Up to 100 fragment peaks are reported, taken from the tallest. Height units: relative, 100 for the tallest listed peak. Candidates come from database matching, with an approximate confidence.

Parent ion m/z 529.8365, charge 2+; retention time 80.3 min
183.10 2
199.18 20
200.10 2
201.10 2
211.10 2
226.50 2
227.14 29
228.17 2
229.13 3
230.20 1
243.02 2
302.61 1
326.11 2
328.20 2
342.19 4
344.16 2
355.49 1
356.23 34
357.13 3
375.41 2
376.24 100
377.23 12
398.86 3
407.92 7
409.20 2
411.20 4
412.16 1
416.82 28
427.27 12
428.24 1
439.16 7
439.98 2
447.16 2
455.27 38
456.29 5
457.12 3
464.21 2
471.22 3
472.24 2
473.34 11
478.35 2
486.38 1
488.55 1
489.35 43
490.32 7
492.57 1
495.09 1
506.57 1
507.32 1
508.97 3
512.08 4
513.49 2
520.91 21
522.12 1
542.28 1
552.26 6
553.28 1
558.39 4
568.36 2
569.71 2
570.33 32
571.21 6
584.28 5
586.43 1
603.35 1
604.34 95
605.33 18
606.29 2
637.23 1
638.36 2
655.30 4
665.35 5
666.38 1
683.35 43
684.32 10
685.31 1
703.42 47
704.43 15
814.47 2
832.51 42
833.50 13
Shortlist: {"ILEVDLK(tmt)": "low, 50%", "LLEVDLK(tmt)": "low, 50%"}
Measured neutral mass: 1057.658 Da
Fragment ions for the first candidate:
m/z 376.24: y1
m/z 604.34: y3
m/z 703.42: y4
m/z 489.35: y2
m/z 683.35: b6
m/z 832.51: y5
m/z 455.27: b4
m/z 356.23: b3
m/z 570.33: b5
m/z 227.14: b2
m/z 416.82: y5^2
m/z 520.91: prec-H2O^2
m/z 199.18: a2
m/z 605.33: y3 13C
m/z 704.43: y4 13C
m/z 833.50: y5 13C
m/z 377.23: y1 13C
m/z 427.27: a4
m/z 473.34: y6^2
m/z 684.32: b6 13C
m/z 490.32: y2 13C
m/z 571.21: b5 13C
m/z 552.26: b5-H2O
m/z 665.35: b6-H2O
m/z 456.29: b4 13C
m/z 357.13: b3 13C
m/z 553.28: b5-H2O 13C
m/z 666.38: b6-H2O 13C

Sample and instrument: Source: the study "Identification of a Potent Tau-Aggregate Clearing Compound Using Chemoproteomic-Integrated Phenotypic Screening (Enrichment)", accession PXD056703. The origin of the sample is Homo sapiens. The proteins had been digested by trypsin. Peptides were fragmented with CID and the spectra were recorded on Orbitrap Fusion Lumos. Fragment masses are of low resolution, good to about 0.5 m/z.